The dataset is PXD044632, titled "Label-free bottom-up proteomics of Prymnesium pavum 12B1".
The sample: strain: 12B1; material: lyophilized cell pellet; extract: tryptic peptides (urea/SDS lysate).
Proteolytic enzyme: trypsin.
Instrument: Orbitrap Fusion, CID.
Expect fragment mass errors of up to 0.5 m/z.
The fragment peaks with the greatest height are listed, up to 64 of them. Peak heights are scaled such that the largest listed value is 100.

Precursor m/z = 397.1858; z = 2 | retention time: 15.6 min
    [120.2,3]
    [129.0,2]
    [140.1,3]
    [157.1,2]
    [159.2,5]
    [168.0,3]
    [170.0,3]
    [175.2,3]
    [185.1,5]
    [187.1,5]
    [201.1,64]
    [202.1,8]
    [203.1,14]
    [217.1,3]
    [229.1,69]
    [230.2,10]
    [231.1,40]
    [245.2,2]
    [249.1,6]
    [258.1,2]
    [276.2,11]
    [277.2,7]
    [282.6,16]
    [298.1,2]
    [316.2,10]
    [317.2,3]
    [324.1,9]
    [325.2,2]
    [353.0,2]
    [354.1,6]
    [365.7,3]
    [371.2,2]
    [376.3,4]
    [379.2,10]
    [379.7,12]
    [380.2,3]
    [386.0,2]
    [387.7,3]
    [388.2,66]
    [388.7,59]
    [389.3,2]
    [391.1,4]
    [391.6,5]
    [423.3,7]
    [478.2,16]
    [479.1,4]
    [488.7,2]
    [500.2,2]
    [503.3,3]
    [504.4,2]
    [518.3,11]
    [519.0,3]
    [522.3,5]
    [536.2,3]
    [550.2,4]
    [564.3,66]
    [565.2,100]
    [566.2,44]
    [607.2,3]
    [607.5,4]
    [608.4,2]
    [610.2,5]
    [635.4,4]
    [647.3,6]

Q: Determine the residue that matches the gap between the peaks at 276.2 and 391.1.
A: The gap comes to 114.9. The residue that fits is aspartate (D), residue mass 115.0.

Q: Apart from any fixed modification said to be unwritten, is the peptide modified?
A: No, none.

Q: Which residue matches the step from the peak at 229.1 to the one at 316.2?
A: Gap: 87.1 | Match: serine (S) | Residue mass: 87.0

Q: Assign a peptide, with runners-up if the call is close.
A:
- DLSSDTR (99%)

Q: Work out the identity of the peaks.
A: 565.2 is y5, 229.1 is b2, 388.2 is precursor-H2O++, 201.1 is a2, 566.2 is y5 13C, 478.2 is y4, 276.2 is y2, 518.3 is b5, 316.2 is b3, 479.1 is y4 13C, 391.1 is y3, 175.2 is y1, 157.1 is y1-H2O, 298.1 is b3-H2O, 500.2 is b5-H2O

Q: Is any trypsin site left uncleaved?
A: Missed cleavages: none.

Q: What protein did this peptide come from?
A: Nitrate reductase (AB1Y20_022761, A0AB34JHZ0), residues 604 to 610.

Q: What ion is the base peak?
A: Assignment for m/z 565.2: y5, i.e. the last 5 residues (SSDTR), charge 1+.